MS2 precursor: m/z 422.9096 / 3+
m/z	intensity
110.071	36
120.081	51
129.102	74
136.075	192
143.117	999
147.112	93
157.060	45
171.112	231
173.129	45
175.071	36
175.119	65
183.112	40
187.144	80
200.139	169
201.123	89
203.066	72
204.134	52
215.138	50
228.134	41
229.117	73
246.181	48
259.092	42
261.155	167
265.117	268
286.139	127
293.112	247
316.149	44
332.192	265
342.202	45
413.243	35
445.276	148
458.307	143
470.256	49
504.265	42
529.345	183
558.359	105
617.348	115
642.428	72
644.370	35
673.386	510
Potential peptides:
1. LTLTGHIEQVR	very likely
PTMs: none
Mass error: -1.7 ppm
Bonds covered: 4 of 10
Measured neutral mass: 1265.707 Da
Residues the ladder does not order: L1-T2, T4-H6, I7-V10
Assigned peaks: 175.119: y1, 644.370: y5, 470.256: y8^2+, 215.138: b2, 187.144: a2, 110.071: imm H

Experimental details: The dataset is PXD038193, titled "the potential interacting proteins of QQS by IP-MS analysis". Source species: Arabidopsis thaliana. Conditions of this sample: material: anthers; time: flower stage 12-15; genotype: wild type; extract: anti-FLAG immunoprecipitation. The proteins were cleaved with trypsin. Spectra were recorded on LTQ using HCD fragmentation.